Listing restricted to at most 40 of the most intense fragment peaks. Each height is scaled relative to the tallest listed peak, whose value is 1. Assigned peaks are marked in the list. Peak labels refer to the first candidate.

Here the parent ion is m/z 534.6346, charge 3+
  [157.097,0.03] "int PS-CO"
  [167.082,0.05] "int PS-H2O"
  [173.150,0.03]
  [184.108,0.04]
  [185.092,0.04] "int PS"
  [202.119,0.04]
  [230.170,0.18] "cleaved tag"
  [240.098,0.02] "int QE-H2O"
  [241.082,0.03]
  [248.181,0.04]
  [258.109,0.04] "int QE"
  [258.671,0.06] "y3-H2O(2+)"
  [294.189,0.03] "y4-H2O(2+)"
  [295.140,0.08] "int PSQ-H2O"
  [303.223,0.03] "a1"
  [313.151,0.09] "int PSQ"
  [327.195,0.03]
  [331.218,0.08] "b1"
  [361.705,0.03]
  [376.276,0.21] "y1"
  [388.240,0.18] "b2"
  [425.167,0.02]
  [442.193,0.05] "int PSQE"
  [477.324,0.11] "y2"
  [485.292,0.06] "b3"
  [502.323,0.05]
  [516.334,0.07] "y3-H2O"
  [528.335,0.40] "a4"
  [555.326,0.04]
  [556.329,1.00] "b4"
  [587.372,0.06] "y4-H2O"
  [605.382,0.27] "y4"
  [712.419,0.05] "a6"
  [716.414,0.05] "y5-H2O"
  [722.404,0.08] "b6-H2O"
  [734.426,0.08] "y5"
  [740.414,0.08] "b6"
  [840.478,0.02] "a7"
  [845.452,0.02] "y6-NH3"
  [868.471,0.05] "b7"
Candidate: (+229.16)-TGPAPSQEAGTK(+229.16)
ID confidence: 99%
Alternatives: none
Monoisotopic mass: 1600.8826 Da
Mass error: -0.4 ppm
Cleavages seen: 9 of 11
Source protein: Protein-glutamine gamma-glutamyltransferase 2 (TGM2, P21980)
Protein positions: 63-74
Protein's organism: Homo sapiens
Peptide ends: one end was not made by the enzyme

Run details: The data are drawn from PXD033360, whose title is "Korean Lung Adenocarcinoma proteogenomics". organism=Homo sapiens. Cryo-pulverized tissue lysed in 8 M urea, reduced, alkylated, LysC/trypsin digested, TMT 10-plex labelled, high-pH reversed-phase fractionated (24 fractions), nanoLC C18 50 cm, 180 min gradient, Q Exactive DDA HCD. Sample conditions: material: lung tissue; clinical group: never-smoker lung adenocarcinoma without EGFR or ALK alteration; extract: tryptic peptides, high-pH reversed-phase fraction, global proteome; fraction: 9. Cleavage enzyme: trypsin. Spectra were acquired by HCD fragmentation; the instrument was Q Exactive.